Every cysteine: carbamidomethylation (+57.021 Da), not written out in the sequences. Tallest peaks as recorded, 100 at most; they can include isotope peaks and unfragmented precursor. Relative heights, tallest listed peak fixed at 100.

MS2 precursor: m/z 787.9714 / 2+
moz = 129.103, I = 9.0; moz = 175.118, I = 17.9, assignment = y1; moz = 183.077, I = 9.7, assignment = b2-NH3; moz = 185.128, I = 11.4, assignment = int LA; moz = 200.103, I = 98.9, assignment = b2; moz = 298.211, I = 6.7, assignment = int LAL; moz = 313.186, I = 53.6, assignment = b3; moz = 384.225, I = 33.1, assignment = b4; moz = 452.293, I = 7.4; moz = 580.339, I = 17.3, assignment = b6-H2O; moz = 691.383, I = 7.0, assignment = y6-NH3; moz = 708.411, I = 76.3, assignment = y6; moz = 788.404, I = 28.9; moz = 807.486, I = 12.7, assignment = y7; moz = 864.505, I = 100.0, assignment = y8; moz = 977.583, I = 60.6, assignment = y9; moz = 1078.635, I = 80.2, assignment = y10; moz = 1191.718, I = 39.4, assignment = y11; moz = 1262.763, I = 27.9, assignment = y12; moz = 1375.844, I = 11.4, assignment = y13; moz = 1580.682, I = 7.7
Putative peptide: AQLALTLGVPVHTVR (0.99)
Elemental formula: C71H123N21O19 | Calculated monoisotopic mass: 1573.9304 Da | Mass error: -1.4 ppm | Intensity explained: 93% | Backbone bonds with an ion: 9 of 14

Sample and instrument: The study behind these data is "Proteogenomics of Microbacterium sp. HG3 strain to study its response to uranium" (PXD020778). The sample is from Microbacterium sp. Experimental condition: strain: HG3. Proteins were subjected to digestion with trypsin. The instrument in this experiment was Q Exactive HF.